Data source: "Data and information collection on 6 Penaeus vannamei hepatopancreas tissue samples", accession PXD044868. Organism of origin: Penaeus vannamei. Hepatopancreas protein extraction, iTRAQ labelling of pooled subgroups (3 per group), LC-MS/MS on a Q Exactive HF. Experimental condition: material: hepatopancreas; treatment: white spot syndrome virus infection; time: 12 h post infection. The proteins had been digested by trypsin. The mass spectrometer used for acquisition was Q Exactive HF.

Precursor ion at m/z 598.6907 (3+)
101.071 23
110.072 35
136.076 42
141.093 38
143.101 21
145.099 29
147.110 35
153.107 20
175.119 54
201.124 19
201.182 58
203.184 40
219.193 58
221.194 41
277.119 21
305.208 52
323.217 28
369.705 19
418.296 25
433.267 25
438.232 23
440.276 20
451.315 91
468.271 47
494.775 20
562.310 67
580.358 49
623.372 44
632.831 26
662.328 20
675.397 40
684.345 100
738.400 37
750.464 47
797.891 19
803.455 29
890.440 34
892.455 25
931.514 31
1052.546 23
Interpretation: [+304.2054]-QEIQQLGLEK[+304.2054] (confidence 99%)
Modifications: an iTRAQ 8-plex tag on the N-terminus and an iTRAQ 8-plex tag on K10 | Theoretical neutral mass: 1793.0508 Da | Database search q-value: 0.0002 | Protein's organism: Penaeus vannamei | Precursor neutral mass: 1793.050 Da | Order not shown by the fragments: G7-L8
Matched peaks: 451.32 is y1 +K[+304.2054] | 580.36 is y2 +E | 750.46 is y4 +GL | 433.27 is b1 +[+304.2054]-Q | 562.31 is b2 +E | 675.40 is b3 +I | 803.46 is b4 +Q | 931.51 is b5 +Q | 101.07 is imm Q